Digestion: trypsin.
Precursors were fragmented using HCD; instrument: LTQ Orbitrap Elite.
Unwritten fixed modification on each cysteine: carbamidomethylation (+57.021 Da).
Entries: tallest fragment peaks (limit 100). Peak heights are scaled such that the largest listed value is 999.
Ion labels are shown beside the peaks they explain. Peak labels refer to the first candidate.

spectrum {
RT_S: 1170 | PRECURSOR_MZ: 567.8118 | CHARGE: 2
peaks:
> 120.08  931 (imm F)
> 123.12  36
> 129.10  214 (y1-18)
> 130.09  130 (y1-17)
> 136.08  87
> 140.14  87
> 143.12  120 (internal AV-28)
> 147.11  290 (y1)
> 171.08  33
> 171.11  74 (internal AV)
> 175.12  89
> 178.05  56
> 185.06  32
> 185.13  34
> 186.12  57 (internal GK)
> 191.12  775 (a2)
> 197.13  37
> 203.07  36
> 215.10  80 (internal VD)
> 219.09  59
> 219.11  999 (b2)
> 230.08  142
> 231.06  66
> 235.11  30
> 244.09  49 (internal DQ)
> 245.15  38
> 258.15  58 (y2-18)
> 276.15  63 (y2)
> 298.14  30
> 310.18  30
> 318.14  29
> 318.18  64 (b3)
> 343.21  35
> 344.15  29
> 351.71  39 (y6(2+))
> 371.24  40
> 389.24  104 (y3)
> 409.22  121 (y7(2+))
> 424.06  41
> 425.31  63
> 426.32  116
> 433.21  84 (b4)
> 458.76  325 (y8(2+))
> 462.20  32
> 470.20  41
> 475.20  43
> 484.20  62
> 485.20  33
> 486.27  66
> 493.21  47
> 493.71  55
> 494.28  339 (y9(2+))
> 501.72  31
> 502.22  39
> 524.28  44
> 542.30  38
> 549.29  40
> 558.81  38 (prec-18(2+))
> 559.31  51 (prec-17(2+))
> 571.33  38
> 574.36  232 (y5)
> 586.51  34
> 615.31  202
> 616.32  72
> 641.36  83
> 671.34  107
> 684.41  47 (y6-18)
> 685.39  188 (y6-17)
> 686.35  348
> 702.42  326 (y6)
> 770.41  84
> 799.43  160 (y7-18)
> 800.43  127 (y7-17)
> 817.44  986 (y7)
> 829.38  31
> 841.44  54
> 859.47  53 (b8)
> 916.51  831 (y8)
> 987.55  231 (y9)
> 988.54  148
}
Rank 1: FAVDQGKLEK (99%)
Modifications: none
Molecular formula: C51H83N13O16
Monoisotopic mass: 1133.6081 Da
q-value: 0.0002